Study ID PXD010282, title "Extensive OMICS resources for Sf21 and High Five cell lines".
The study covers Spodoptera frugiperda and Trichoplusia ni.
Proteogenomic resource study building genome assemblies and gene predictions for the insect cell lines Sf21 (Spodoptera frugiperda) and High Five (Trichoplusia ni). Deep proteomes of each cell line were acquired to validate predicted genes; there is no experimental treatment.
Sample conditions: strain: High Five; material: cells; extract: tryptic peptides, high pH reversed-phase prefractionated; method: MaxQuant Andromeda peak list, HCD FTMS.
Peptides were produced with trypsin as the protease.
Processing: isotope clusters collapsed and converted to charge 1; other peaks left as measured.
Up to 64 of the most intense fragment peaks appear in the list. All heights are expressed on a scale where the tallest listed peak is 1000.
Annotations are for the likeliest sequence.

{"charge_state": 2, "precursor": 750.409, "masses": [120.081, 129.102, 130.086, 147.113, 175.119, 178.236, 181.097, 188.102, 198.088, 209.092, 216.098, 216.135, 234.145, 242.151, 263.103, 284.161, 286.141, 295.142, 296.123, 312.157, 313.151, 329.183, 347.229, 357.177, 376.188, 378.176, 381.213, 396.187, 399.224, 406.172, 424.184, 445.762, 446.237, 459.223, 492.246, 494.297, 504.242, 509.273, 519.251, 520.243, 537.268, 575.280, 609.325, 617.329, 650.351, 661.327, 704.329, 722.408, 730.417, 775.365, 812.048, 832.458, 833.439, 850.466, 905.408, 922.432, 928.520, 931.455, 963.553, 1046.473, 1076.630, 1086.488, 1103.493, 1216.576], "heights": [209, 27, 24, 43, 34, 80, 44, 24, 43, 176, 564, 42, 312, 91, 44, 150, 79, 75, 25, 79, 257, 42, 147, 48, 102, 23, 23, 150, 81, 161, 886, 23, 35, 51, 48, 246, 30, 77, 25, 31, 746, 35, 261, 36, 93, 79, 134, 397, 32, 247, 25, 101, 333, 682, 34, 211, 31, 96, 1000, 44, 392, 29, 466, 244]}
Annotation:
* 147.113 = y1+
* 234.145 = y2+
* 347.229 = y3+
* 494.297 = y4+
* 609.325 = y5+
* 722.408 = y6+
* 850.466 = y7+
* 963.553 = y8+
* 1076.630 = y9+
* 209.092 = b2+
* 296.123 = b3+
* 424.184 = b4+
* 537.268 = b5+
* 650.351 = b6+
* 129.102 = y1-H2O+
* 130.086 = y1-NH3+
* 216.135 = y2-H2O+
* 832.458 = y7-H2O+
* 833.439 = y7-NH3+
* 406.172 = b4-H2O+
* 519.251 = b5-H2O+
* 520.243 = b5-NH3+
* 181.097 = a2+
* 396.187 = a4+
* 509.273 = a5+
* 188.102 = SQ-CO internal
* 198.088 = SQ-H2O internal
* 216.098 = SQ internal
* 242.151 = QL internal
* 263.103 = DF internal
* 295.142 = PSQ-H2O internal
* 313.151 = PSQ internal
* 329.183 = SQL internal
* 357.177 = QLD internal
* 376.188 = LDF internal
* 504.242 = QLDF internal
* 120.081 = F immonium
First choice: (-17.03)-QPSQLLQLDFLSK
Estimated confidence: confident, 99%
Theoretical neutral mass: 1498.8031 Da; Neutral mass: 1498.803 Da; Order not fixed by the main ion series: Q1-P2